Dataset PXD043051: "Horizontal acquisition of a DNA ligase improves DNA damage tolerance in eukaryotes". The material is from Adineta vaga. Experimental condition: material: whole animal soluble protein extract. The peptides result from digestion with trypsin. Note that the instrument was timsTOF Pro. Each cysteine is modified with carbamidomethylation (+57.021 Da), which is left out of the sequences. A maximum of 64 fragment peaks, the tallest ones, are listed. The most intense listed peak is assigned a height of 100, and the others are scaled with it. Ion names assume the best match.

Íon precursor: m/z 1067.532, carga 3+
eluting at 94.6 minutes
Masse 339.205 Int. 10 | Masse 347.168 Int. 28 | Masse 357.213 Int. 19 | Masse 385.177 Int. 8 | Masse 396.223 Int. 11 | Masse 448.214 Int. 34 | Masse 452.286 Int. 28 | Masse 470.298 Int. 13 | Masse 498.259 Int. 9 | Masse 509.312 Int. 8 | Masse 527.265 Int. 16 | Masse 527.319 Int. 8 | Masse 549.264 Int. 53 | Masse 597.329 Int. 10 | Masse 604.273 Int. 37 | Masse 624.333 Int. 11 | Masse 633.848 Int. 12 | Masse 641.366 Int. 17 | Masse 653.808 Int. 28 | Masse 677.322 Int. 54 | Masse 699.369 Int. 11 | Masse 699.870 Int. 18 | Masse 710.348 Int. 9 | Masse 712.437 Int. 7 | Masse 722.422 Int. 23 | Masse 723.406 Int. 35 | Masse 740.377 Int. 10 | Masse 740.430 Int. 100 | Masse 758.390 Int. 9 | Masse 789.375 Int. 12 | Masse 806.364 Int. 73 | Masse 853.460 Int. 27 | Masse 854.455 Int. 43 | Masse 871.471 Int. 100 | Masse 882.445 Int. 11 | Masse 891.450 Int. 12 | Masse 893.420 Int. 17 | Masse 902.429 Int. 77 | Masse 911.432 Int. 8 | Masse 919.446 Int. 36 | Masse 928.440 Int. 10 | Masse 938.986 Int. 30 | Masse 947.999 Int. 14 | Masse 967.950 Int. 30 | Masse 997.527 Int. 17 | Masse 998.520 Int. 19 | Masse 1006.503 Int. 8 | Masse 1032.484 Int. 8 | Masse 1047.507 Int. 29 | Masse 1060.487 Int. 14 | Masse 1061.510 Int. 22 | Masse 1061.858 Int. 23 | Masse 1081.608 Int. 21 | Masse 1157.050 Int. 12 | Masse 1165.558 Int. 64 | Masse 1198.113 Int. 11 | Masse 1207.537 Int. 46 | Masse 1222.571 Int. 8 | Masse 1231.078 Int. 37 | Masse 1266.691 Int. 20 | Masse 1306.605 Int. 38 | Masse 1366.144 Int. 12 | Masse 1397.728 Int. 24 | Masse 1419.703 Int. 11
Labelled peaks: [(347.168, "y3 +GDR"), (448.214, "y4 +T"), (902.429, "y16^2"), (967.950, "y17^2 +M"), (1060.487, "y19^2 +GQ"), (1165.558, "y21^2 +PL"), (1231.078, "y22^2 +M"), (1366.144, "y25^2 +GNV"), (357.213, "b4"), (470.298, "b5 +I"), (527.319, "b6 +G"), (641.366, "b7 +N"), (740.430, "b8 +V"), (871.471, "b9 +M"), (1081.608, "b11 +PL"), (1266.691, "b13 +GQ"), (1397.728, "b14 +M"), (893.420, "y16-H2O^2"), (1157.050, "y21-NH3^2"), (1222.571, "y22-NH3^2"), (339.205, "b4-H2O"), (452.286, "b5-H2O"), (509.312, "b6-H2O"), (624.333, "b7-NH3"), (722.422, "b8-H2O"), (723.406, "b8-NH3"), (853.460, "b9-H2O"), (712.437, "a8"), (1061.858, "precursor-NH3^3"), (396.223, "PLGQ internal"), (527.265, "PLGQM internal")]
Sequence: AALTIGNVMPLGQMP[+15.9949]E[+14.0157]GTIVCQIEQATGDR, possible
Observed mass: 3199.574 Da